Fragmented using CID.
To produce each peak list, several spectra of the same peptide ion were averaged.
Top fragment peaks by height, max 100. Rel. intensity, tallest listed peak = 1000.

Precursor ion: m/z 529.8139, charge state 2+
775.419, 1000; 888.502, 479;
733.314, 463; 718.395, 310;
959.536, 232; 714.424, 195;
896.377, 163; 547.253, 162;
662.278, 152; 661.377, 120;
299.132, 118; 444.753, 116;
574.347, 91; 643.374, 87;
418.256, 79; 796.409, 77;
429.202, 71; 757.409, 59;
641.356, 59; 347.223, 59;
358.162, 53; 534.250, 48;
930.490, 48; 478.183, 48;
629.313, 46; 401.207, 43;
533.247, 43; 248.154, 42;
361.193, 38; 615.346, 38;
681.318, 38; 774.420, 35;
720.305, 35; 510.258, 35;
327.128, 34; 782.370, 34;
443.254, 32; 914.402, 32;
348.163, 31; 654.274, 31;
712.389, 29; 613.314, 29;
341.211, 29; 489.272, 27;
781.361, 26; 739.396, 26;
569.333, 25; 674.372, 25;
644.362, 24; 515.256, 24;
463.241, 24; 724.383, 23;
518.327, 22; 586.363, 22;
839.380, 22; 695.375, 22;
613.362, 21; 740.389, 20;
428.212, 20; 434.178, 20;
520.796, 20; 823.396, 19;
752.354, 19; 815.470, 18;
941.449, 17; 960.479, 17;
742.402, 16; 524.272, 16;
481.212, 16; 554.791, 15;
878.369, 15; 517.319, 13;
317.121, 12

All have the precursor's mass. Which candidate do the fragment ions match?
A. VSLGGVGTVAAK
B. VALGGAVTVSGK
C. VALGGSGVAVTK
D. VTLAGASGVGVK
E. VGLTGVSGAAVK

Which one? C, VALGGSGVAVTK. Series b and y, matched ions: 1 for A, 7 for B, 14 for C, 2 for D and 2 for E.

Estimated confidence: almost certain
Assigned peaks:
- 775.419: y9
- 888.502: y10
- 718.395: y8
- 959.536: y11
- 661.377: y7
- 444.753: y10²⁺
- 574.347: y6
- 643.374: y7-H2O
- 418.256: y4
- 757.409: y9-H2O
- 641.356: b8
- 347.223: y3
- 248.154: y2
- 712.389: b9
- 341.211: b4
- 613.362: a8
- 520.796: prec-H2O²⁺
- 524.272: b7-H2O
- 517.319: y5